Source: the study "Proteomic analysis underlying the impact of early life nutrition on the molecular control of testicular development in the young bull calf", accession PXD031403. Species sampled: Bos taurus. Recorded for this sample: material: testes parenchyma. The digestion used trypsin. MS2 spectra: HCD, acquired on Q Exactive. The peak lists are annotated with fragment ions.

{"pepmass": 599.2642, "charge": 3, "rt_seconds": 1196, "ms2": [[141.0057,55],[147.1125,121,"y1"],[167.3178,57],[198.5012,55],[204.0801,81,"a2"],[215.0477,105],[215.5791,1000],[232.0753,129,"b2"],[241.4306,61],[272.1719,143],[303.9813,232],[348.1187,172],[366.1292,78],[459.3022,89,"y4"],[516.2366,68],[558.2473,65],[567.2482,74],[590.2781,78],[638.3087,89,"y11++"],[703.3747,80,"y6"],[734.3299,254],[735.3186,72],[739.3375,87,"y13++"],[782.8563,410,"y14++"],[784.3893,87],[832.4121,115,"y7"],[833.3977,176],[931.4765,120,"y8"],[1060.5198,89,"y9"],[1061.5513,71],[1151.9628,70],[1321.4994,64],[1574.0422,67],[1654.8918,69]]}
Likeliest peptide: AC(+57.02)SSDSQEVEEDGVRK
Reliability: secure, 99%
Mods: carbamidomethylation on C2 | Chemical formula: C69H114N22O32S | Calculated monoisotopic mass: 1794.7690 Da | Share of listed intensity explained: 31% | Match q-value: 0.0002 | Source protein: Receptor protein-tyrosine kinase (EGFR, A0A3Q1MHB0) | Residues: 310-325 | Neutral mass: 1794.771 Da